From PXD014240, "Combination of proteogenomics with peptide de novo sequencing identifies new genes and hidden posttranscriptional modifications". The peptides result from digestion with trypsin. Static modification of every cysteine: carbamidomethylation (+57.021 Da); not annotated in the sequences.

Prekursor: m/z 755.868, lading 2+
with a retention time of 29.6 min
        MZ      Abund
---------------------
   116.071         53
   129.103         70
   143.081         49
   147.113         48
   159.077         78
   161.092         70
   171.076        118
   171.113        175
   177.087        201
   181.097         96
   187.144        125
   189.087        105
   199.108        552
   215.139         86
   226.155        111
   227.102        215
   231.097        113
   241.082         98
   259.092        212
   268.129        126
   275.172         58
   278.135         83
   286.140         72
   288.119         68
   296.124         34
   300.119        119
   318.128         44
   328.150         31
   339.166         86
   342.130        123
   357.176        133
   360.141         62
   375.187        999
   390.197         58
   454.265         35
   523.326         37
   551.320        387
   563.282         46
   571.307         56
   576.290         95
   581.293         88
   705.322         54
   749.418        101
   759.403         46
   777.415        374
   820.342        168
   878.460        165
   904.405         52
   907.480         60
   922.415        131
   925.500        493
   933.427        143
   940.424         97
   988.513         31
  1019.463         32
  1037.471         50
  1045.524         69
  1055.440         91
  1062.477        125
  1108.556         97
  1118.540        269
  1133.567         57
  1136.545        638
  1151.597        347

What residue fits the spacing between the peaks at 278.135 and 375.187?
A difference of 97.052 is observed; it matches proline (P), residue mass 97.053.

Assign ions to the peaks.
y(2)-H2O 159.077
int. TS-CO 161.092
int. TS-H2O 171.076
int. TP-CO 171.113
y(2) 177.087
int. TP-H2O 181.097
int. TS 189.087
int. TP 199.108
int. PK 226.155
int. PE 227.102
a(2) 231.097
b(2)-H2O 241.082
b(2) 259.092
int. PTS-H2O 268.129
y(3) 278.135
int. PTS 286.140
int. ETP 328.150
b(3)-H2O 342.130
y(4)-H2O 357.176
b(3) 360.141
y(4) 375.187
int. KEPV 454.265
int. PKEPV 551.320
y(6) 571.307
int. PEPKE 581.293
y(9)-H2O 907.480
b(8)-H2O 922.415
y(9) 925.500
b(8) 940.424
b(9)-H2O 1019.463
b(9) 1037.471
a(10) 1108.556
b(10)-H2O 1118.540
b(10) 1136.545
y(11) 1151.597

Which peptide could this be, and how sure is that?
EETPEPKEPVPTSA
ID confidence: very high

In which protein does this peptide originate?
Altered inheritance of mitochondria protein 21 (SMACR_03393, A0A8S8ZTY2), residues 662 to 675.

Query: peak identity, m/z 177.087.
The ion at m/z 177.087 is y(2), corresponding to the last 2 residues (SA), charge 1+.

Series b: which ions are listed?
b2, b3, b8, b9 and b10.